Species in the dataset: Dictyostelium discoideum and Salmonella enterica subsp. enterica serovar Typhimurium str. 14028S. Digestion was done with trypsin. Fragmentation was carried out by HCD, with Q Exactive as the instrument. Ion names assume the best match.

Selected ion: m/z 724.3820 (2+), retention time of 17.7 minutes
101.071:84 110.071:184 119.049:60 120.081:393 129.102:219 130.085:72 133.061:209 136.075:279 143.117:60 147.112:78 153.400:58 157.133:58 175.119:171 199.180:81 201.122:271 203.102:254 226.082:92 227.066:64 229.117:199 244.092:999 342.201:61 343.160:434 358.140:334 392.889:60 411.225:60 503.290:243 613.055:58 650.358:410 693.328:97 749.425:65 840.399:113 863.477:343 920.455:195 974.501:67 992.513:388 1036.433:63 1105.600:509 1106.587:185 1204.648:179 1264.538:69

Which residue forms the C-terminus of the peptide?
Residue: arginine (R).

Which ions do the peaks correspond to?
y1 +R 175.119
y5 503.290
y6 +F 650.358
y7 +V 749.425
y8 +N 863.477
y9 +E 992.513
y10 +L 1105.600
y11 +V 1204.648
b2 +DQ 244.092
b3 +V 343.160
y9-H2O 974.501
b2-H2O 226.082
b2-NH3 227.066
TV internal 201.122
VLE internal 342.201
imm. Q 101.071
imm. F 120.081

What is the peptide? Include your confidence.
DQVLENVFGATVR
Reliability: 99%

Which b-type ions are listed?
b2 and b3.